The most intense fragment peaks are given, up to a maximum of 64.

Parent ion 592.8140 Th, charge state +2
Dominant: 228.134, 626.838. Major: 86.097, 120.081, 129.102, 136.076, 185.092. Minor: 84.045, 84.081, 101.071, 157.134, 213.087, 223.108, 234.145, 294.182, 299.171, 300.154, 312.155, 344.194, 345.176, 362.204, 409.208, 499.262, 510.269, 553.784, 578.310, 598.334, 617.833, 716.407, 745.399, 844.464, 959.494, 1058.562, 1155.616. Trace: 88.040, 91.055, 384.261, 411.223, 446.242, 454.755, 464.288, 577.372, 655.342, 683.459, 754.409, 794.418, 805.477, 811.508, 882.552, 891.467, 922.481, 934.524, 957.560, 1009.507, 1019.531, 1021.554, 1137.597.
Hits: {"YSEEVLAVFK": "very high, 99%"}
PTMs: none
Molecular formula: C56H85N11O17
Theoretical neutral mass: 1183.6125 Da
Mass error: +0.8 ppm
Share of listed intensity explained: 30%
Backbone bonds with an ion: 6 of 9
Taxon: Mus musculus
Stretches of unproven order: E4-V5, A7-V8, F9-K10
Matched peaks: 86.10 -> immonium L/I; 136.08 -> immonium Y; 129.10 -> y1-H2O; 120.08 -> immonium F; 84.08 -> immonium K-NH3; 223.11 -> a2; 294.18 -> y2; 84.05 -> immonium E-H2O; 934.52 -> y8; 1021.55 -> y9; 464.29 -> y4; 577.37 -> y5; 805.48 -> y7
Probably co-isolated: AGVALDPPVDVFVHQSK, 3+, precursor 593.65. Ions: 228.13 -> b3; 234.15 -> y2; 299.17 -> b4; 362.20 -> y3; 499.26 -> y4; 598.33 -> y5; 745.40 -> y6; 844.46 -> y7; 959.49 -> y8; 1058.56 -> y9; 1155.62 -> y10

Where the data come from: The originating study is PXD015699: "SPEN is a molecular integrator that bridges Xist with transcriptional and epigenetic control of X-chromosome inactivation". The sample derives from Mus musculus. Conditions of this sample: material: nuclear extract; extract: GFP-trap immunoprecipitate. Digestion: trypsin. Acquisition: HCD on Q Exactive HF-X.